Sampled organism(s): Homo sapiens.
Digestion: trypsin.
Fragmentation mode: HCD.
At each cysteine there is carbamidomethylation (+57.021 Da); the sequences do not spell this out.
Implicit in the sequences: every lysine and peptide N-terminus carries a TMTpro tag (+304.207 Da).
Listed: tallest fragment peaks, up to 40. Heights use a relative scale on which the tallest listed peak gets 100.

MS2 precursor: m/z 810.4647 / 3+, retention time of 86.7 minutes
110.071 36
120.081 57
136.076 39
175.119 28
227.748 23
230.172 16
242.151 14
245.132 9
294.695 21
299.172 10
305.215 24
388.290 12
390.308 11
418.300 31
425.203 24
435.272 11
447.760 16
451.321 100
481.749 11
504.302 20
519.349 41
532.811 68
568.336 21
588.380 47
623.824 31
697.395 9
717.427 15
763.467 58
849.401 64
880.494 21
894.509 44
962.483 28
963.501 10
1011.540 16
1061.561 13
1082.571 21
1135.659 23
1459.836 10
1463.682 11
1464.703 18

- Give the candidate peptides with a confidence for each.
  LTPFMLGALVAMYEHK
Conf.: probable
Lower-ranked matches: none close

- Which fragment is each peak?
  imm. H (110.071), imm. F (120.081), imm. Y (136.076), internal LGA (242.151), internal PF (245.132), y2^2 (294.695), whole tag (305.215), a1 (390.308), b1 (418.300), y1 (451.321), b2 (519.349), y2 (588.380), y3 (717.427), b4 (763.467), y4 (880.494), b5 (894.509), y5 (1011.540), y6 (1082.571), b8 (1135.659)

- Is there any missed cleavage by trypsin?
  Missed cleavages: none.

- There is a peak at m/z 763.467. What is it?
  The signal at m/z 763.467 is annotated b4: the first 4 residues (LTPF), charge 1+.